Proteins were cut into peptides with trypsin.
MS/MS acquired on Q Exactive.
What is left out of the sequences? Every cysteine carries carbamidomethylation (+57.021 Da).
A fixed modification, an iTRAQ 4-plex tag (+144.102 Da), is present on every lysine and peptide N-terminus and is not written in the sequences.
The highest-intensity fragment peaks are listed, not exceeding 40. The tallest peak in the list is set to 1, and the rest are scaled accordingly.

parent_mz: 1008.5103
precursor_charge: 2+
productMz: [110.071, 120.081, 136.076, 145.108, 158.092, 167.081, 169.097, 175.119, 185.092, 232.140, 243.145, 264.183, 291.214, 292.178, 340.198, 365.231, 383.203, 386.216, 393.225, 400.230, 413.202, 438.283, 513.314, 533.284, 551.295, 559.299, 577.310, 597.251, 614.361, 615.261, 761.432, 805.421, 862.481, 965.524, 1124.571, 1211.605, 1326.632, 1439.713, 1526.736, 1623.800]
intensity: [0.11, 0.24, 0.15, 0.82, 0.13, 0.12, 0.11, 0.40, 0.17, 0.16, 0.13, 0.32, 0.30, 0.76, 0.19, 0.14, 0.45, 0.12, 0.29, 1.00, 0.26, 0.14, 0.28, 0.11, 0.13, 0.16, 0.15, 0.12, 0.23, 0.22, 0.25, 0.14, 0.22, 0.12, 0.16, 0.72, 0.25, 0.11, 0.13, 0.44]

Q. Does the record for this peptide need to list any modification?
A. No, nothing to report.

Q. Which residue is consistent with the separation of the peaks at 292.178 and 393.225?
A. A gap of 101.047 fits threonine (T), residue mass 101.048.

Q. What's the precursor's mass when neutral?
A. It comes to 2015.006 Da, via (m/z − 1.00728) × 2.

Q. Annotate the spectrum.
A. y4+ = 400.23, tag ion = 145.11, b1+ = 292.18, y11+ = 1211.61, y4-NH3+ = 383.20, y15+ = 1623.80, y1+ = 175.12, a1+ = 264.18, b2+ = 393.23, y5+ = 513.31, int PSLD = 413.20, y12+ = 1326.63, y7+ = 761.43, imm F = 120.08, y6+ = 614.36, y8+ = 862.48, int PSLDSD = 615.26, int PS = 185.09, y10+ = 1124.57, b4-H2O+ = 559.30, y2+ = 232.14, b4+ = 577.31, b6+ = 805.42, a2+ = 365.23, y14+ = 1526.74, y1-NH3+ = 158.09, int PS-H2O = 167.08, int PA = 169.10, y13+ = 1439.71

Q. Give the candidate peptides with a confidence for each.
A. FTPSLDSDFTFTLPAGR
Match confidence: secure, 99%
Runners-up: none in contention

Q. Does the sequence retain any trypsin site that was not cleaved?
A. No.

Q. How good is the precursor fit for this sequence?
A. The calculated m/z is 1008.5134, so the error is -3.0 ppm.

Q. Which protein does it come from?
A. Transmembrane emp24 domain-containing protein 5 (Tmed5, Q9CXE7), residues 28 to 44.

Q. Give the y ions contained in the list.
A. y1, y2, y4, y5, y6, y7, y8, y10, y11, y12, y13, y14 and y15.